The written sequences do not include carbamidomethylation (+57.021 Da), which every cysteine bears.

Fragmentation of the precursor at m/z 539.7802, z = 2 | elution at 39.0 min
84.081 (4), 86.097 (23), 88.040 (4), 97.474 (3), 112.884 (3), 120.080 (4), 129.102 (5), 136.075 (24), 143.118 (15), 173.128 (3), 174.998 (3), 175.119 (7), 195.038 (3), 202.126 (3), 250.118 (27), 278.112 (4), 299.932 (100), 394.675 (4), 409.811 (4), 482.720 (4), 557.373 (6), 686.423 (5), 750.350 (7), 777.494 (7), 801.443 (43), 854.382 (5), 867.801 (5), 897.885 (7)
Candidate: NYDEAVLVR (confidence 98%)
Modified residues: none
Elemental formula: C47H75N13O16
Theoretical neutral mass: 1077.5455 Da
Precursor error: +0.3 ppm
Intensity explained: 43%
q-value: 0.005
Measured neutral mass: 1077.546 Da
Peak annotations: {"86.097": "immonium L/I", "88.040": "immonium D", "136.075": "immonium Y", "175.119": "y1", "250.118": "a2", "278.112": "b2", "557.373": "y5", "686.423": "y6", "801.443": "y7"}

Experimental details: Sample origin: Paramecium tetraurelia. Proteins were subjected to digestion with trypsin. Acquisition was done on timsTOF Pro 2.